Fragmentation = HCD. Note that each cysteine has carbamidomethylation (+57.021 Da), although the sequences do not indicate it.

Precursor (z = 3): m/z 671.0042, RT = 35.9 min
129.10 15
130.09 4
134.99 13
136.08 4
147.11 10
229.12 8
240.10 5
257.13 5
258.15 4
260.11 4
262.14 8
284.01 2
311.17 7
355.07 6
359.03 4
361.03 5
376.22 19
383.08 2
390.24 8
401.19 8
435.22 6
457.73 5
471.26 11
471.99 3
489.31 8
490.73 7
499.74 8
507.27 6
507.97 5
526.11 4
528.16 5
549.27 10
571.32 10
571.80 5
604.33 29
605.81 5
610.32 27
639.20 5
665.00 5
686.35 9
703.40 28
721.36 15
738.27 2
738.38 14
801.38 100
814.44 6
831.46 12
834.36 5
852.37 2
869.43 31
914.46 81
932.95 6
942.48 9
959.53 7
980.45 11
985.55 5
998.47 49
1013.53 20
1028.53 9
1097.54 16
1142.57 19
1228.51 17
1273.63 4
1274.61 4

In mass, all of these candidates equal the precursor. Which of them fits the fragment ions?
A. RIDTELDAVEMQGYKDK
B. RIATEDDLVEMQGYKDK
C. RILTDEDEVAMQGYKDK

B, i.e. RIATEDDLVEMQGYKDK. In terms of matched b and y ions, the counts are 19 for A, 24 for B and 11 for C.

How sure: secure
Peak annotations:
* 801.38 = b(7)
* 914.46 = b(8)
* 998.47 = y(8)
* 869.43 = y(7)
* 610.32 = y(5)
* 1013.53 = b(9)
* 1142.57 = b(10)
* 1097.54 = y(9)
* 129.10 = y(1)-H2O
* 721.36 = y(6)-NH3
* 738.38 = y(6)
* 980.45 = y(8)-H2O
* 147.11 = y(1)
* 571.32 = b(5)
* 549.27 = y(9)++
* 686.35 = b(6)
* 262.14 = y(2)
* 499.74 = y(8)++
* 401.19 = b(7)++
* 390.24 = y(3)
* 229.12 = int DL
* 490.73 = y(8)-H2O++
* 507.27 = b(9)++
* 932.95 = b(16)++
* 435.22 = y(7)++
* 571.80 = b(10)++
* 457.73 = b(8)++
* 605.81 = y(10)++
* 665.00 = p-H2O+++
* 1273.63 = b(11)
* 136.08 = immonium Y
* 260.11 = int MQ
* 130.09 = y(1)-NH3